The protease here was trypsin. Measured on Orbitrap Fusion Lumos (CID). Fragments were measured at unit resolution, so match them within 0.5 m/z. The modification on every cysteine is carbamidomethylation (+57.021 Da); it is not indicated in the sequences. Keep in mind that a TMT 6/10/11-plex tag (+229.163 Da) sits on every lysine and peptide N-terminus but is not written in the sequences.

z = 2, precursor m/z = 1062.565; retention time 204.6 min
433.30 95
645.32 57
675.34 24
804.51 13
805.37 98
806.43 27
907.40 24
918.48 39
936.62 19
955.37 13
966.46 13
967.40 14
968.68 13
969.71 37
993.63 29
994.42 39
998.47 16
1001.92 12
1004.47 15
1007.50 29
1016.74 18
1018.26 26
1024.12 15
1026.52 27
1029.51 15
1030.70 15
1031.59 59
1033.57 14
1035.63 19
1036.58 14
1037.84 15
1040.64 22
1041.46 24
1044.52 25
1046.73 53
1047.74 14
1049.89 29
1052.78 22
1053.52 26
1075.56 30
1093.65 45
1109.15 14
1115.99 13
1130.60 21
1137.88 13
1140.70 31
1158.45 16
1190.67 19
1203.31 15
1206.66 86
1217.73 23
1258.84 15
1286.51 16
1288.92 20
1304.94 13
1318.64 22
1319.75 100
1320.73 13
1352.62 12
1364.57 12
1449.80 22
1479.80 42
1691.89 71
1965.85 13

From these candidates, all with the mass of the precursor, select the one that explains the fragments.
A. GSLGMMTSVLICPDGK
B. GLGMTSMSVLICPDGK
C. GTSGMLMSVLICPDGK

(A)

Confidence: confident
Marked peaks: 433.30: y2, 645.32: y4, 805.37: y5, 918.48: y6, 1031.59: y7, 1130.60: y8, 1217.73: y9, 1318.64: y10, 1449.80: y11, 675.34: b5, 806.43: b6, 907.40: b7, 994.42: b8, 1093.65: b9, 1206.66: b10, 1319.75: b11, 1479.80: b12, 1691.89: b14, 1075.56: b9-H2O, 966.46: a8, 1053.52: p-H2O 2+, 1320.73: b11 13C